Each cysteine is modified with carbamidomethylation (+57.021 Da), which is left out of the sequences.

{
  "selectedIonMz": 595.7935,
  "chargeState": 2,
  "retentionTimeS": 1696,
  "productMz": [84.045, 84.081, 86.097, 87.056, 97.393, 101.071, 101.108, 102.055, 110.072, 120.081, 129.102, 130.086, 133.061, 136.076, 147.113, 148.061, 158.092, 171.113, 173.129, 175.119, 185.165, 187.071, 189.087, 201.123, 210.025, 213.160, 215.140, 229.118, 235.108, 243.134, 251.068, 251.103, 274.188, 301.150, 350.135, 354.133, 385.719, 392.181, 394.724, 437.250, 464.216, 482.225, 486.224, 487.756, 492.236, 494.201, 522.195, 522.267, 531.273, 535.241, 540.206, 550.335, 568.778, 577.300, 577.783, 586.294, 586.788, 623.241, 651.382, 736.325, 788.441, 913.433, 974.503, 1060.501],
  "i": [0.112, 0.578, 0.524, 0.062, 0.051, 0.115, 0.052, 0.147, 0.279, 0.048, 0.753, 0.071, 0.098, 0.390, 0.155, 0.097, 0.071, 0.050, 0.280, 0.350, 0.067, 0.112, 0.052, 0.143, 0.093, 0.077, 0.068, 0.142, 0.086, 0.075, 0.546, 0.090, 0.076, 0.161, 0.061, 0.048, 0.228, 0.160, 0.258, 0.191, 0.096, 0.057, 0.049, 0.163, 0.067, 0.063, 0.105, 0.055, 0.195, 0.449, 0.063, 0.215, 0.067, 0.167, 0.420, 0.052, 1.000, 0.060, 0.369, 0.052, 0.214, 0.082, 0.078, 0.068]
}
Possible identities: {"ESGEHTIYVR": "99%"}
Modified residues: none
Formula: C51H79N15O18
Calculated monoisotopic mass: 1189.5728 Da
Precursor error: -0.3 ppm
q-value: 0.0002
Order not shown by the fragments: G3-E4
Ion assignments:
ion	m/z
prec-H2O(2+)	586.788
L/I immonium	86.097
Y immonium	136.076
y5	651.382
y1	175.119
H immonium	110.072
y6(2+)	394.724
y6-H2O(2+)	385.719
y4	550.335
y6	788.441
y9(2+)	531.273
y3	437.250
y8(2+)	487.756
a1	102.055
GE internal	187.071
E-H2O immonium	84.045
b5-H2O	522.195
y8	974.503
y2	274.188
y1-NH3	158.092
TI internal	215.140
b5	540.206
b6-H2O	623.241
y9-H2O(2+)	522.267
b7-H2O	736.325
a2	189.087

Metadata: Organism: Porites lobata. The sample: material: coral fragment; extract: host S9 post-mitochondrial protein fraction, tryptic digest. Protease: trypsin. Instrument and fragmentation method: Q Exactive, HCD.